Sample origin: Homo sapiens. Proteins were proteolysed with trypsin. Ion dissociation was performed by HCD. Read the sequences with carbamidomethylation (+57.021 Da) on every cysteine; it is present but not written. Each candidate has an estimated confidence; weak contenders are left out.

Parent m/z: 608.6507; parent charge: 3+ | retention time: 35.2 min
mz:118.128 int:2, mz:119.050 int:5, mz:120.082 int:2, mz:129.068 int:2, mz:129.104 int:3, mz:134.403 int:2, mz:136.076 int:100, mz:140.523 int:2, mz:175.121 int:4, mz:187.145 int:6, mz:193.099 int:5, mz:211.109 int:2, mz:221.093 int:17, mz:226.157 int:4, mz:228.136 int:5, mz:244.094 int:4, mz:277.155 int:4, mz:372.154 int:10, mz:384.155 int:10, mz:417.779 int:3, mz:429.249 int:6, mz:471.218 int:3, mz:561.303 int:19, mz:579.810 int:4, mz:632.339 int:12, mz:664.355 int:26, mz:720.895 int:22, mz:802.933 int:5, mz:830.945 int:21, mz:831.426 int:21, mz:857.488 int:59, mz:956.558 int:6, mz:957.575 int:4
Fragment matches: 136.076 is imm. Y, 175.121 is y1, 193.099 is a2, 221.093 is b2, 226.157 is PK internal, 228.136 is LN internal, 244.094 is NE internal, 277.155 is YL internal, 372.154 is NEQ internal, 384.155 is b3, 429.249 is y8(2+), 561.303 is y5, 632.339 is y6, 664.355 is y12(2+), 720.895 is y13(2+), 830.945 is y15(2+), 857.488 is y8, 956.558 is y9
Interpretation: YGYLNEQVPKAPTSTR (99%)
Theoretical neutral mass: 1822.9214 Da | Cleavages seen: 9 of 15 | Protein: Matrix metalloproteinase-28 (MMP28, Q9H239) | Location: 43-58 | Species: Homo sapiens | Neutral mass: 1822.930 Da